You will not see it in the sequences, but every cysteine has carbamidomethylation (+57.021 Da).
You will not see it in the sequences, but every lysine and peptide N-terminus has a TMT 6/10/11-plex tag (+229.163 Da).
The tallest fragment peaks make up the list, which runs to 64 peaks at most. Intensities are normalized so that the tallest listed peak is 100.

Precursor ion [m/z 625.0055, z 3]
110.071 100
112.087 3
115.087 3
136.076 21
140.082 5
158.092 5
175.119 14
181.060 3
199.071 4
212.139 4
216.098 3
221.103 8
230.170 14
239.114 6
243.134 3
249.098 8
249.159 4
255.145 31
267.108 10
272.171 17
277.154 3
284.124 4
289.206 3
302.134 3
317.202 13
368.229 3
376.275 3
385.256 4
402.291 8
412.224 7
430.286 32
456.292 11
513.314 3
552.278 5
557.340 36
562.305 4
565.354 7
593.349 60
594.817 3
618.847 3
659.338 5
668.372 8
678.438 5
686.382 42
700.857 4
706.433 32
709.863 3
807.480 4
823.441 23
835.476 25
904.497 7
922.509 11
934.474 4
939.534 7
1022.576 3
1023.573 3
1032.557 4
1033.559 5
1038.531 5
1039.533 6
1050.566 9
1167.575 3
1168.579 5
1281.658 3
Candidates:
- SIYLESQHETALPR - 99%
Theoretical neutral mass: 1871.9944 Da
Precursor mass error: +0.1 ppm
Intensity explained: 90%
Bonds covered: 13 of 13
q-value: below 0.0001
Source protein: Titin (sls, Q9I7U4)
Protein positions: 1654-1667
Residues the ladder does not order: none
Fragment matches:
110.071 100 imm(H)
112.087 3 imm(R-NH3)
115.087 3 unknown
136.076 21 imm(Y)
140.082 5 unknown
158.092 5 y1-NH3
175.119 14 y1
181.060 3 unknown
199.071 4 unknown
212.139 4 unknown
216.098 3 internal-SQ
221.103 8 unknown
230.170 14 tag ion
239.114 6 internal-HE-CO
243.134 3 internal-LE
249.098 8 internal-HE-H2O
249.159 4 internal-IY-CO
255.145 31 y2-NH3
267.108 10 internal-HE
272.171 17 y2
277.154 3 internal-IY
284.124 4 internal-ETA-H2O
289.206 3 a1
302.134 3 internal-ETA
317.202 13 b1
368.229 3 y3-NH3
376.275 3 unknown
385.256 4 y3
402.291 8 a2
412.224 7 y7++
430.286 32 b2
456.292 11 y4
513.314 3 unknown
552.278 5 unknown
557.340 36 y5
562.305 4 unknown
565.354 7 a3
593.349 60 b3
594.817 3 unknown
618.847 3 unknown
659.338 5 unknown
668.372 8 y6-H2O
678.438 5 a4
686.382 42 y6
700.857 4 unknown
706.433 32 b4
709.863 3 unknown
807.480 4 a5
823.441 23 y7
835.476 25 b5
904.497 7 b6-H2O
922.509 11 b6
934.474 4 y8-NH3
939.534 7 unknown
1022.576 3 a7
1023.573 3 a7 isotope
1032.557 4 b7-H2O
1033.559 5 b7-H2O isotope
1038.531 5 y9
1039.533 6 y9 isotope
1050.566 9 b7
1167.575 3 y10
1168.579 5 unknown
1281.658 3 unknown

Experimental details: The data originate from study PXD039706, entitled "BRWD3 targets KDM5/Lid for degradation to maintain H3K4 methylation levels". In terms of species, the sample is from Drosophila melanogaster. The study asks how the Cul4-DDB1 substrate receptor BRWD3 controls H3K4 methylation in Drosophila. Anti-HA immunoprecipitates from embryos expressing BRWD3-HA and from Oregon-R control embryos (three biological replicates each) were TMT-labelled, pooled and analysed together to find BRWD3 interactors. Sample details: material: embryos; time: 18-24 h after egg laying; extract: anti-HA immunoprecipitation; mixed conditions: BRWD3-HA IP and Oregon-R control IP, 3 replicates each. The protease here was trypsin. Acquired on Orbitrap Fusion with HCD.